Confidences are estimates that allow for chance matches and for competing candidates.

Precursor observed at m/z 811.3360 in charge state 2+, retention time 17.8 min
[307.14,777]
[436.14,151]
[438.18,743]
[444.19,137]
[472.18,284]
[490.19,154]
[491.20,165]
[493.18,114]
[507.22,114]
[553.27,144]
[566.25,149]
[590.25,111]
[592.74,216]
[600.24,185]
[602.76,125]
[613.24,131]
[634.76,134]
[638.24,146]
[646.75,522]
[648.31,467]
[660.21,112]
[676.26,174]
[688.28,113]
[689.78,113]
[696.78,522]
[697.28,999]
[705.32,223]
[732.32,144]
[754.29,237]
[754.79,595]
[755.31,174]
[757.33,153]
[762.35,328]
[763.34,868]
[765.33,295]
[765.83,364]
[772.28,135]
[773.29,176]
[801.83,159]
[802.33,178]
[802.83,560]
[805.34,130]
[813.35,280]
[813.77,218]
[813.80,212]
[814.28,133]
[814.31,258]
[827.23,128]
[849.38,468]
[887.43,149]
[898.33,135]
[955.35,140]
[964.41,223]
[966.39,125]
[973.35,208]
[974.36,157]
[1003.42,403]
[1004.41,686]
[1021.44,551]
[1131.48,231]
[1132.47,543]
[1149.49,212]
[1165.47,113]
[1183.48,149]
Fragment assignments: 307.14 y2; 438.18 y3; 472.18 b4-H2O; 490.19 b4; 638.24 y12-NH3 2+; 646.75 y12 2+; 648.31 y5; 688.28 y13-H2O 2+; 697.28 y13 2+; 705.32 y6; 754.79 y14 2+; 762.35 y7; 773.29 b7; 802.33 precursor-H2O 2+; 802.83 precursor-NH3 2+; 849.38 y8; 964.41 y9; 974.36 b10; 1003.42 y10-H2O; 1004.41 y10-NH3; 1021.44 y10; 1132.47 y11
Peptide call: IDTC[+57.0215]Q[-17.0265]GDSGGPLMC[+57.0215]K
Conf.: 0.40
Measured neutral mass: 1620.657 Da

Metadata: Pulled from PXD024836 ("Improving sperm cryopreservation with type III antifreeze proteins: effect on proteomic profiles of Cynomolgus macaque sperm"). Sample details: organism: Macaca fascicularis; material: sperm. Proteins were cut into peptides with trypsin. The instrument used was timsTOF Pro.